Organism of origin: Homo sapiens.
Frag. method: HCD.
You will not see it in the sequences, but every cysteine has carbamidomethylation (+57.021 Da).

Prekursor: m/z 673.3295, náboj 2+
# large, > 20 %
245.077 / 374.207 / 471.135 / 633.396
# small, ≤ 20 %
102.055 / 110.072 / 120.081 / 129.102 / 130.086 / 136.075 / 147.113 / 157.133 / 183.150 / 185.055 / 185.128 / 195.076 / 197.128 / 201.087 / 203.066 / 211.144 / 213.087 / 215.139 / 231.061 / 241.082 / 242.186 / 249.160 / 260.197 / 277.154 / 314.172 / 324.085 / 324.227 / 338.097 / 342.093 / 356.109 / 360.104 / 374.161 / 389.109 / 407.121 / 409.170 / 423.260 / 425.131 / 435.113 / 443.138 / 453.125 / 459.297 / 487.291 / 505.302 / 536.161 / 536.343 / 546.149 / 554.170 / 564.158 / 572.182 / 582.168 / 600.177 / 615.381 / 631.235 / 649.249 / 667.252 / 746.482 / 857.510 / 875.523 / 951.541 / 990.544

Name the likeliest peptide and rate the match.
[Gln->pyro-Glu]-QEDDEIPLYLK
Confidence: 99%

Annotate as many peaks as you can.
102.06 immonium E; 129.10 y1-H2O+; 130.09 y1-NH3+; 136.08 immonium Y; 147.11 y1+; 183.15 IP-CO internal; 203.07 DD-CO internal; 211.14 IP internal; 213.09 a2+; 231.06 DD internal; 241.08 b2+; 242.19 y2-H2O+; 245.08 ED internal; 249.16 LY-CO internal; 260.20 y2+; 277.15 LY internal; 324.23 IPL internal; 338.10 b3-H2O+; 342.09 EDD-H2O internal; 356.11 b3+; 360.10 EDD internal; 374.21 PLY internal; 423.26 y3+; 443.14 a4+; 453.13 b4-H2O+; 471.14 b4+; 487.29 IPLY internal; 536.34 y4+; 572.18 a5+; 582.17 b5-H2O+; 600.18 b5+; 633.40 y5+; 746.48 y6+; 857.51 y7-H2O+; 875.52 y7+; 990.54 y8+

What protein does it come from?
Cytochrome c oxidase subunit 7A2, mitochondrial (COX7A2, P14406), residues 36 to 46.

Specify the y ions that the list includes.
y1, y2, y3, y4, y5, y6, y7 and y8.

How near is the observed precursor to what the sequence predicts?
theoretical_mz=673.3297; error=-0.3 ppm.

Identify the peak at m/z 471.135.
m/z 471.135 is b4+: the first 4 residues (QEDD), charge 1+.